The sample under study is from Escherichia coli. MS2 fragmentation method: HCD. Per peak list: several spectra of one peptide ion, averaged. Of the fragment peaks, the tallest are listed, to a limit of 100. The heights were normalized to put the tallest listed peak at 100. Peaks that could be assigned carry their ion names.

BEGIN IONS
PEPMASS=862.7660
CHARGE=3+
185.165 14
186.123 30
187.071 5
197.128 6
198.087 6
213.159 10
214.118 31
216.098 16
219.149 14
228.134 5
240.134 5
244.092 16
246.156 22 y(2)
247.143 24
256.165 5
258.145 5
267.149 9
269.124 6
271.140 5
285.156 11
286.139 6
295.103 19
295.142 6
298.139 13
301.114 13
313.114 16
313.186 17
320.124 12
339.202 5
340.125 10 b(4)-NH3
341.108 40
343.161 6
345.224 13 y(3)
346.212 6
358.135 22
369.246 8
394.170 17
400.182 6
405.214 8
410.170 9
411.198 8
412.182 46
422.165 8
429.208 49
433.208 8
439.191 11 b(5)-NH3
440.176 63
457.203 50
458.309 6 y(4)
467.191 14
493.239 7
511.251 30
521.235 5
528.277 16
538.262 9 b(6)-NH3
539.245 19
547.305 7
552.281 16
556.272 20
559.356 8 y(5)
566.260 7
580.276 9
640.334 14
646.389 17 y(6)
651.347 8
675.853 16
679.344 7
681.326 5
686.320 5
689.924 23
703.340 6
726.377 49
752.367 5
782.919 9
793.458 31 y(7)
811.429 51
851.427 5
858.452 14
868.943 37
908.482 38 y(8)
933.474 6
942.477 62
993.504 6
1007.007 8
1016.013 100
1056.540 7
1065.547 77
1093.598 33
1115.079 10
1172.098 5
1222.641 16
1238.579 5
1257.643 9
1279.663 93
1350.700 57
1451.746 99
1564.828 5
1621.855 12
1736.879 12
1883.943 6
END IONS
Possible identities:
1) GNANVVFFDGITAGEK[+58.0055]DFSTLVAR [0.90]
Formula: C115H176N30O38
Intensity explained: 9%
Backbone bonds with an ion: 7 of 23
Protein: Leu/Ile/Val-binding protein (livJ, P0AD96)